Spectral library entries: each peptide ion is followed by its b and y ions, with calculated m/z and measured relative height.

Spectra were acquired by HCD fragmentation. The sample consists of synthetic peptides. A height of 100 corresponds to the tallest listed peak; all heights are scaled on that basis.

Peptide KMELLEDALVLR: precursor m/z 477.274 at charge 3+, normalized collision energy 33
175.119 28 y(1)
194.139 2 y(3)++
250.681 4 y(4)++
260.143 4 b(2)
288.203 40 y(2)
308.180 1 b(5)++
372.702 1 b(6)++
387.271 100 y(3)
389.185 9 b(3)
430.215 1 b(7)++
465.734 1 b(8)++
500.355 67 y(4)
502.269 36 b(4)
571.393 29 y(5)
615.353 31 b(5)
686.420 38 y(6)
815.462 12 y(7)
859.423 25 b(7)
928.546 1 y(8)
930.460 13 b(8)
1043.544 2 b(9)

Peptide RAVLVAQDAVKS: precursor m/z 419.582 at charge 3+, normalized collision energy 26
106.050 5 y(1)
220.653 1 b(4)++
228.146 1 b(2)
234.145 24 y(2)
260.142 1 y(5)++
270.187 5 b(5)++
305.705 11 b(6)++
324.172 7 y(6)++
327.214 17 b(3)
333.213 7 y(3)
359.690 5 y(7)++
404.250 12 y(4)
409.224 1 y(8)++
427.248 4 b(8)++
440.298 100 b(4)
462.767 1 b(9)++
519.277 39 y(5)
539.366 94 b(5)
576.348 1 b(11)++
610.404 33 b(6)
647.336 22 y(6)
718.373 28 y(7)
738.462 2 b(7)
817.441 3 y(8)
853.489 2 b(8)
924.526 4 b(9)
1023.595 3 b(10)

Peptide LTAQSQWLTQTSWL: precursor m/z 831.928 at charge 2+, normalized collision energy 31
132.102 3 y(1)
215.139 31 b(2)
318.181 100 y(2)
405.213 14 y(3)
414.235 22 b(4)
501.267 13 b(5)
506.261 27 y(4)
629.325 24 b(6)
634.320 9 y(5)
735.367 11 y(6)
815.405 45 b(7)
928.489 35 b(8)
1029.536 15 b(9)
1034.531 3 y(8)
1157.595 8 b(10)
1258.643 6 b(11)
1345.675 2 b(12)

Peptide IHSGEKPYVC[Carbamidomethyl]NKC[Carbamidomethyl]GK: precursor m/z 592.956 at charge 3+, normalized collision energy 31
147.113 3 y(1)
204.134 4 y(2)
251.150 54 b(2)
338.182 4 b(3)
364.165 6 y(3)
375.201 1 b(7)++
383.670 1 y(6)++
433.205 1 y(7)++
456.732 1 b(8)++
492.260 4 y(4)
506.267 1 b(9)++
524.246 2 b(5)
563.263 9 y(9)++
586.282 1 b(10)++
606.303 2 y(5)
627.310 5 y(10)++
652.341 1 b(6)
691.831 1 y(11)++
707.351 1 b(12)++
720.342 11 y(12)++
763.858 100 y(13)++
766.333 12 y(6)
787.366 1 b(13)++
815.877 2 b(14)++
832.388 8 y(14)++
865.402 5 y(7)
912.457 1 b(8)
1011.526 1 b(9)
1028.465 3 y(8)
1125.518 17 y(9)

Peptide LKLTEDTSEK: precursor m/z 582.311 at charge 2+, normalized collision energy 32
147.113 6 y(1)
242.186 28 b(2)
276.155 3 y(2)
355.270 12 b(3)
363.187 7 y(3)
456.318 1 b(4)
461.722 1 y(8)++
464.235 15 y(4)
525.769 36 y(9)++
579.262 9 y(5)
585.361 1 b(5)
700.388 2 b(6)
708.305 11 y(6)
801.435 1 b(7)
809.352 48 y(7)
888.467 1 b(8)
922.436 100 y(8)
1017.510 1 b(9)
1050.531 4 y(9)

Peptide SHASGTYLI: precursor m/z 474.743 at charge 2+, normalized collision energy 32
132.102 90 y(1)
225.098 46 b(2)
245.186 52 y(2)
296.135 41 b(3)
383.167 9 b(4)
440.189 11 b(5)
541.237 67 b(6)
704.300 100 b(7)
817.384 25 b(8)

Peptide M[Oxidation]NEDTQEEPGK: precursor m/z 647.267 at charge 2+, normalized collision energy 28
147.113 3 y(1)
204.134 7 y(2)
262.086 25 b(2)
301.187 100 y(3)
391.128 17 b(3)
394.693 1 y(7)++
430.230 14 y(4)
506.155 8 b(4)
516.728 1 y(9)++
559.272 11 y(5)
607.203 3 b(5)
687.331 10 y(6)
735.261 4 b(6)
788.378 15 y(7)
864.304 6 b(7)
903.405 34 y(8)
993.347 15 b(8)
1032.448 25 y(9)
1146.491 9 y(10)

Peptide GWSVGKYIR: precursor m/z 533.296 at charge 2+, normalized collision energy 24
175.119 11 y(1)
244.108 54 b(2)
288.203 4 y(2)
331.140 29 b(3)
368.229 11 y(6)++
411.745 84 y(7)++
451.266 13 y(3)
504.785 8 y(8)++
579.361 12 y(4)
636.383 84 y(5)
735.451 34 y(6)
822.483 100 y(7)
891.472 7 b(8)

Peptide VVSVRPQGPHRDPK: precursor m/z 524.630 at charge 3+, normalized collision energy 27
147.113 2 y(1)
199.144 4 b(2)
244.166 35 y(2)
286.176 1 b(3)
515.294 1 y(4)
541.346 1 b(5)
594.323 1 y(10)++
643.857 2 y(11)++
664.863 100 b(12)++
687.373 38 y(12)++
736.908 8 y(13)++

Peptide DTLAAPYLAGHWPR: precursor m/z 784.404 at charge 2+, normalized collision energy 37
175.119 15 y(1)
217.082 24 b(2)
272.172 15 y(2)
330.166 31 b(3)
401.203 25 b(4)
418.730 3 y(7)++
458.251 9 y(3)
472.240 3 b(5)
500.262 2 y(8)++
548.788 13 y(9)++
584.307 3 y(10)++
595.310 7 y(4)
652.331 16 y(5)
723.369 25 y(6)
836.453 20 y(7)
999.516 12 y(8)
1096.569 100 y(9)
1167.606 22 y(10)
1238.643 12 y(11)

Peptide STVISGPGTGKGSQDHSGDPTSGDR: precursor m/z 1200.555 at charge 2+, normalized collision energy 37
175.119 16 y(1)
189.087 6 b(2)
288.155 10 b(3)
347.167 2 y(3)
434.199 3 y(4)
535.247 2 y(5)
632.300 100 y(6)
747.327 2 y(7)
772.340 2 y(15)++
800.851 2 y(16)++
804.348 4 y(8)
851.375 2 y(17)++
891.380 6 y(9)
928.412 7 y(19)++
956.923 3 y(20)++
1000.439 2 y(21)++
1028.439 17 y(10)
1143.466 5 y(11)
1358.557 2 y(13)
1372.670 1 b(15)
1415.578 6 y(14)
1600.695 2 y(16)
1768.810 3 b(19)
1999.870 2 y(21)

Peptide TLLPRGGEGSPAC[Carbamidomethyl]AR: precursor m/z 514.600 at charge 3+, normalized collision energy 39
175.119 21 y(1)
215.139 44 b(2)
246.156 5 y(2)
287.642 14 y(5)++
406.187 11 y(3)
477.224 22 y(4)
559.262 5 y(11)++
574.277 39 y(5)
607.788 79 y(12)++
661.309 4 y(6)
664.330 100 y(13)++
695.420 1 b(7)
718.330 14 y(7)
720.872 14 y(14)++
824.462 2 b(8)
881.484 6 b(9)
904.394 2 y(9)
961.416 26 y(10)
968.516 4 b(10)

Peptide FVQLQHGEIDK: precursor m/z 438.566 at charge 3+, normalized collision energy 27
147.113 49 y(1)
247.144 50 b(2)
262.140 41 y(2)
349.677 27 y(6)++
375.224 19 y(3)
413.706 8 y(7)++
470.238 68 b(8)++
470.248 68 y(8)++
488.287 1 b(4)
504.266 6 y(4)
526.780 40 b(9)++
534.278 100 y(9)++
561.288 59 y(5)
583.812 86 y(10)++
698.347 63 y(6)
826.405 25 y(7)
939.468 24 b(8)
939.489 24 y(8)